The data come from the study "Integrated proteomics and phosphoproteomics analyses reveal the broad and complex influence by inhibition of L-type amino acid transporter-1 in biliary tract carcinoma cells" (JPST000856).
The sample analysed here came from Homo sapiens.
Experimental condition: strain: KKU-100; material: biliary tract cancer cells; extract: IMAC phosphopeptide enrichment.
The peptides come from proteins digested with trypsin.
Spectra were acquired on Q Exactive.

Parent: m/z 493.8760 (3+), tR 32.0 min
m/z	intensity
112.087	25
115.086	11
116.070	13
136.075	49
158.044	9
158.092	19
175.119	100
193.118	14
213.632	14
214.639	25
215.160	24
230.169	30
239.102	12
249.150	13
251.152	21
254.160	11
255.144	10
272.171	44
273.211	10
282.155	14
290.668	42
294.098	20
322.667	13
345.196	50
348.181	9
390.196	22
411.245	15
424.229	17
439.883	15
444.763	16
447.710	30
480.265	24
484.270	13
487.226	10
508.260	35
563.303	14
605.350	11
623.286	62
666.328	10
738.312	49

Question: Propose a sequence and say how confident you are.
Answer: [TMT6plex]-DYDDM[Oxidation]S[Phospho]PRR, probability 0.95

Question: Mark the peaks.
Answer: 112.09 -> imm. R-NH3 | 136.08 -> imm. Y | 158.09 -> y1-NH3 | 175.12 -> y1 | 214.64 -> y3++ | 230.17 -> whole tag | 249.15 -> y4-H3PO4++ | 254.16 -> internal PR | 322.67 -> y5-H3PO4++ | 345.20 -> b1 | 411.25 -> y3-NH3 | 480.27 -> a2 | 508.26 -> b2 | 623.29 -> b3 | 738.31 -> b4